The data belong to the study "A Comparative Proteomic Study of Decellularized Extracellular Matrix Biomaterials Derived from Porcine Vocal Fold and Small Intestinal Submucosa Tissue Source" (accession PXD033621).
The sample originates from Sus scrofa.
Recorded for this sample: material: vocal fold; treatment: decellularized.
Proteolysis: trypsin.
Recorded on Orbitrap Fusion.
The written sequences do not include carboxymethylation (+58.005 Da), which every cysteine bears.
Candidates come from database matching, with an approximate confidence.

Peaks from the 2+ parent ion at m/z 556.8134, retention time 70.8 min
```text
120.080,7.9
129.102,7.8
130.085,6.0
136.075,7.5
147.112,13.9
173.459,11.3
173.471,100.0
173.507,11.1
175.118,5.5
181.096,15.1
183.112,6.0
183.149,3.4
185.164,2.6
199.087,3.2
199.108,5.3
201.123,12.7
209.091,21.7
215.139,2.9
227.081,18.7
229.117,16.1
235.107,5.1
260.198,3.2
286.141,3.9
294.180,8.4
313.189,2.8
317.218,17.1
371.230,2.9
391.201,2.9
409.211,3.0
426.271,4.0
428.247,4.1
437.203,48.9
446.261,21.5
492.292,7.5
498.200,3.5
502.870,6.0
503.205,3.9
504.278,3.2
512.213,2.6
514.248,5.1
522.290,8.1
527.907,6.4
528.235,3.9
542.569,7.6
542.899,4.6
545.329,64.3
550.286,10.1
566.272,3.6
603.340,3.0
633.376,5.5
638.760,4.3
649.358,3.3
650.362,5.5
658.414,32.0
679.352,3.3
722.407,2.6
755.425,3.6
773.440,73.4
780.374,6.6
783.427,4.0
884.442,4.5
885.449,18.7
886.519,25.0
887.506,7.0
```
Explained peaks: 773.440 [y7] | 545.329 [y5] | 437.203 [b4-18] | 658.414 [y6] | 886.519 [y8] | 209.091 [b2-18] | 446.261 [y4] | 317.218 [y3] | 229.117 [internal ID] | 147.112 [y1] | 201.123 [internal ID-28] | 550.286 [b5-18] | 129.102 [y1-18] | 492.292 [y9^2] | 130.085 [y1-17] | 199.108 [a2] | 428.247 [y4-18] | 286.141 [internal VEG] | 755.425 [y7-18] | 649.358 [b6-18] | 260.198 [y2]
Peptide: EPIDIVEGIK 0.99
Formula: C50H85N11O17
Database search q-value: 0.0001
Measured neutral mass: 1111.612 Da